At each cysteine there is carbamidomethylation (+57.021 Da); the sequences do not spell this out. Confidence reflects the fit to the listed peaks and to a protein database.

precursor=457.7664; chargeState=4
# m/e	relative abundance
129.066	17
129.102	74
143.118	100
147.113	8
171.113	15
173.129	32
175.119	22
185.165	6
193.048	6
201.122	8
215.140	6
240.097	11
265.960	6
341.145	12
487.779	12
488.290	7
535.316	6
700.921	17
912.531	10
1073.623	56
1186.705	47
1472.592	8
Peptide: AVEQTLIVVKPDGFRR (confidence 0.90)
PTMs: none; Molecular formula: C82H138N24O23; Monoisotopic mass: 1827.0367 Da; Mass error: -0.1 ppm; Bonds covered: 7 of 15; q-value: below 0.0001; Taxon: Nitrososphaera viennensis; Measured neutral mass: 1827.036 Da; Residues the ladder does not order: A1-V2, E3-Q4, T5-L6, V9-D12, G13-R15
Fragment matches: 143.118 a2 | 171.113 b2 | 175.119 y1 | 215.140 int. TL | 487.779 y8 2+ | 535.316 y4 | 700.921 y12 2+ | 1073.623 y9 | 1186.705 y10

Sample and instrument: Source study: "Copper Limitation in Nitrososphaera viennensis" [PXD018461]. The sample was prepared from Nitrososphaera viennensis EN76. Sample details: strain: EN76; material: cells; treatment: copper limitation (TETA chelator); time: 13 days; extract: TRIzol protein extract. The digestion used trypsin. Mass spectrometer used: Q Exactive Plus. Fragment m/z values are singly charged equivalents where a charge could be assigned, and as recorded otherwise.